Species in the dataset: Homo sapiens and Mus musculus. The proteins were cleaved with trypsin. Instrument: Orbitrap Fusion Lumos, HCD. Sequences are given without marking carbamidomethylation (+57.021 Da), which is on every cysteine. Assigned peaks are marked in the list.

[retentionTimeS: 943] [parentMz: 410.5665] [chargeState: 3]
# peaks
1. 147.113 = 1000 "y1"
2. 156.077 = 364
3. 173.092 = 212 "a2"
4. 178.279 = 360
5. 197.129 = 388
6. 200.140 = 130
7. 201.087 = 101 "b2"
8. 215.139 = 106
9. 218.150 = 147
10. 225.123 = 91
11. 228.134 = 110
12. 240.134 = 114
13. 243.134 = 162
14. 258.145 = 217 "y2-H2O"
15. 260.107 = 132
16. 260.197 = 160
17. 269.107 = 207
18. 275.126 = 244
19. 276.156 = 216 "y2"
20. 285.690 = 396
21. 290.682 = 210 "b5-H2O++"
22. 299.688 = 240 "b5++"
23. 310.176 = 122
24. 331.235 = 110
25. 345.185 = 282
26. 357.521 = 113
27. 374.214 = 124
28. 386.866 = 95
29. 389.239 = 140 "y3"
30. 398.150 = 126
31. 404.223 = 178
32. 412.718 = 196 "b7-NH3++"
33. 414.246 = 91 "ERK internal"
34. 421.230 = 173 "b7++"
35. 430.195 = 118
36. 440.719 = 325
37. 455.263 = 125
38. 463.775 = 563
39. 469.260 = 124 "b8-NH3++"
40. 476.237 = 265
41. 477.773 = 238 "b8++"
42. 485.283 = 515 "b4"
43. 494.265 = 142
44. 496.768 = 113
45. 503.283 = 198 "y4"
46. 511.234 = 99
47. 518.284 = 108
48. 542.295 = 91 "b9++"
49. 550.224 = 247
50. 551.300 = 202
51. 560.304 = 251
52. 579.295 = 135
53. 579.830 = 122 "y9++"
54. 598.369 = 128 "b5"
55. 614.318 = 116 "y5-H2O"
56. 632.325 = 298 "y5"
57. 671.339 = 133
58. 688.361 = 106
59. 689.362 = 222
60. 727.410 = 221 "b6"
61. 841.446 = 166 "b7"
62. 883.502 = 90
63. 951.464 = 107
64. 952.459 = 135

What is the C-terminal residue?
Lysine, written K.

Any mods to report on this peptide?
Modifications to report: none.

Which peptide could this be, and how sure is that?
{"AERKIENLEK": "99%"}

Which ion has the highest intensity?
m/z: 147.113 | Ion: y1 | Description: the last residue (K), charge 1+

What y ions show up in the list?
y1, y2, y3, y4, y5 and y9.